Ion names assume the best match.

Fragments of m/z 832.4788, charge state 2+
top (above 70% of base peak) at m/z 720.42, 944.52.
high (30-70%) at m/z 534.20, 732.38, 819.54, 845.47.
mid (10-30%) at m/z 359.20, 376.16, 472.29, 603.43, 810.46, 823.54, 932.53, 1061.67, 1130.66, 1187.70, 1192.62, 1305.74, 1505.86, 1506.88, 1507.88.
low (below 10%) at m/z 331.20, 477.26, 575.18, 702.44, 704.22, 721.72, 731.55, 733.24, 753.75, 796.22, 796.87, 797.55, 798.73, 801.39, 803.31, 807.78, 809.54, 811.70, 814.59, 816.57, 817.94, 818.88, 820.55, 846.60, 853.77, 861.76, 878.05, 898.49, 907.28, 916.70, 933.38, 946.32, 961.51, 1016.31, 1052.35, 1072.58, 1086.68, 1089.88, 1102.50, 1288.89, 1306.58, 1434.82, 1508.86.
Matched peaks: y4 at 720.42 | b6 at 944.52 | b5 at 845.47 | y3 at 534.20 | b4 at 732.38 | y5 at 819.54 | prec-H2O^2 at 823.54 | y6 at 932.53 | b7 at 1130.66 | y8 at 1192.62 | y7 at 1061.67 | y9 at 1305.74 | b3 at 603.43 | y1 at 376.16 | b2 at 472.29 | b1 at 359.20 | b8 at 1187.70 | y2 at 477.26 | b4 isotope at 733.24 | a1 at 331.20 | y5-H2O at 801.39 | y9 isotope at 1306.58 | y6 isotope at 933.38 | y4-H2O at 702.44 | b5 isotope at 846.60 | y5 isotope at 820.55
Likeliest peptide: [+229.1629]-ELMELVWGTK[+229.1629]
Certainty: 0.99
Modified residues: a TMT 6/10/11-plex tag on the N-terminus and a TMT 6/10/11-plex tag on K10; Backbone bonds with an ion: 9 of 9; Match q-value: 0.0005; Taxon: Homo sapiens; Measured neutral mass: 1662.943 Da

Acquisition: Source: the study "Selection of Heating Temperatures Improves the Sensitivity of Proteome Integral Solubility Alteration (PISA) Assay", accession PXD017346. Origin (species): Homo sapiens. Recorded for this sample: material: cell line lysate. Peptides were produced with trypsin as the protease. The mass spectrometer used was Orbitrap Fusion, with CID as the fragmentation method. MS2 resolution: low (0.5 m/z tolerance).